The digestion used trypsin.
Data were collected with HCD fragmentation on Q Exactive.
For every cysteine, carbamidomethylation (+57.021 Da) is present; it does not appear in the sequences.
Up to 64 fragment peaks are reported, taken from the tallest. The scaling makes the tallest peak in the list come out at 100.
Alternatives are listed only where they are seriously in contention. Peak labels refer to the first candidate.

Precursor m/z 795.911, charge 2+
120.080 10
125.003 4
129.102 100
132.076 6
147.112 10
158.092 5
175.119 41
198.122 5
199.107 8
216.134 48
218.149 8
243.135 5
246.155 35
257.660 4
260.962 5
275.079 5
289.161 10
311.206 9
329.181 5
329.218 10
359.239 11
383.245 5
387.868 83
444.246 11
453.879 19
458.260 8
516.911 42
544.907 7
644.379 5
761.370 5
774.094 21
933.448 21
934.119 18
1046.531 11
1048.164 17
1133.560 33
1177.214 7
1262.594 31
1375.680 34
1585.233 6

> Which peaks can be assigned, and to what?
y1-17 = 158.092 | y1 = 175.119 | b2-18 = 198.122 | b2-17 = 199.107 | b2 = 216.134 | y2 = 289.161 | b3-18 = 311.206 | b3 = 329.218 | b4 = 458.260 | y7 = 933.448 | y8 = 1046.531 | y9 = 1133.560 | y10 = 1262.594 | y11 = 1375.680

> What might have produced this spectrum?
  SKLESLCEELINR | high